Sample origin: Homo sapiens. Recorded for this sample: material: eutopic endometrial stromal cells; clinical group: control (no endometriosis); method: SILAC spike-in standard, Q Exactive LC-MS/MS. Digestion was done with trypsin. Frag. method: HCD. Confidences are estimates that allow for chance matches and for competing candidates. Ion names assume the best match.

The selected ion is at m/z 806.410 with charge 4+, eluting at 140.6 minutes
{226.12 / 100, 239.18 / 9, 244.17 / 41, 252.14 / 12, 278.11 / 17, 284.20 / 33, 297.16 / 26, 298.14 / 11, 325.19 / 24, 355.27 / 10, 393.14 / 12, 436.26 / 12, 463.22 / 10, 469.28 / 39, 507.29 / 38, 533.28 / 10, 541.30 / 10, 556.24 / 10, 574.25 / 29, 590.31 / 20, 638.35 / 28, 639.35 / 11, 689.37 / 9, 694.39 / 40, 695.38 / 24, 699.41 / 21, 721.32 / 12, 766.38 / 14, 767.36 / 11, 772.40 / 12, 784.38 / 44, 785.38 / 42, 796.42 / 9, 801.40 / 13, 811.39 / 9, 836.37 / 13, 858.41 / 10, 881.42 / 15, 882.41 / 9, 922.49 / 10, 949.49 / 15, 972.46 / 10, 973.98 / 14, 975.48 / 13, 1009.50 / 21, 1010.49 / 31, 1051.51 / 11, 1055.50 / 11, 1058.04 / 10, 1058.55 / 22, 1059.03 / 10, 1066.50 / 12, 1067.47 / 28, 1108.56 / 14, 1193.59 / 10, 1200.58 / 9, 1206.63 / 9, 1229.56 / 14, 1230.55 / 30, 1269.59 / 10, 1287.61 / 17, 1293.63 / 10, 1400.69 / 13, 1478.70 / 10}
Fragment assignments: y2 +PK (244.17) | y4 +PQ (469.28) | y6 +PQ (694.39) | y8 +VQ[Deamidated] (922.49) | y10 +FH (1206.63) | y17^2+ (973.98) | y19^2+ +PA (1058.04) | b6 (574.25) | b8 +PL (784.38) | b9 +P (881.42) | b10 +Q (1009.50) | b11 +V (1108.56) | b23^2+ (1200.58) | b6-18 (556.24) | b8-18 (766.38) | b8-17 (767.36) | internal-PAQ (297.16) | internal-PQV (325.19) | internal-QPLP (436.26)
ID: SPSSSQPLPQVPAPAQSQTQFHVQ[Deamidated]PQPQPK - 80% / SPSSSQPLPQVPAPAQSQTQFHVQPQ[Deamidated]PQPK - 5%
Same sequence; the site is what is uncertain.
From protein: Zyxin (ZYX, Q15942); Location: 202-231; Organism: Homo sapiens; Observed mass: 3221.611 Da